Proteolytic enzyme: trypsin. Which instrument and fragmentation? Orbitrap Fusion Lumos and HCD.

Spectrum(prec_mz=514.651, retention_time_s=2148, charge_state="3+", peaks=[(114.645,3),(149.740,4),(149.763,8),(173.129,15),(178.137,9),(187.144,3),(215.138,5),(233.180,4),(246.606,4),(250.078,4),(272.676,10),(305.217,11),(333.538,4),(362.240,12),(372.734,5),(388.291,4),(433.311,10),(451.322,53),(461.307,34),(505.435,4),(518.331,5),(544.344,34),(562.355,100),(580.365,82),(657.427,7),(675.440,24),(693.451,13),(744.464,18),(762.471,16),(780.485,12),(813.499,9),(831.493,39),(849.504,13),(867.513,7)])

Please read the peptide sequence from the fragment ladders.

With a charge of 3+, the precursor at m/z 514.651 amounts to 1540.931 Da as a neutral molecule.

Start at 19.018 (water plus a proton) and follow the y series from the C-terminus:
y1 451.322: +432.304 = K(+304.21)
y2 580.365: +129.043 = E
y3 693.451: +113.086 = L/I
y4 780.485: +87.034 = S
y5 867.513: +87.028 = S
From: last y ion; to: whole peptide (MH+); difference: 674.43 = an unread stretch

b ladder from the N-terminus, baseline proton = 1.007:
b1 362.240: +361.233 = G with the terminal +304.21
b2 461.307: +99.067 = V
b3 562.355: +101.048 = T
b4 675.440: +113.085 = L/I
b5 762.471: +87.031 = S
b6 849.504: +87.033 = S
Subtract the last b ion from the whole peptide (MH+, less water): 674.42 = an unread stretch

It matches [TMTpro]-GVTISSIEK[TMTpro], which is 1540.932 Da by calculation. The steps do not tell L from I, so the letters chosen there are not shown by the ladders.

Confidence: 0.99
Assignments: b3+ at 562.355; y2+ at 580.365; y1+ at 451.322; b6-H2O+ at 831.493; b2+ at 461.307; b3-H2O+ at 544.344; b4+ at 675.440; b5-H2O+ at 744.464; b5+ at 762.471; b6+ at 849.504; y3+ at 693.451; y4+ at 780.485; b1+ at 362.240; intact tag at 305.217; a2+ at 433.311; y5+ at 867.513; b4-H2O+ at 657.427; int(TI) at 215.138; int(TI-CO) at 187.144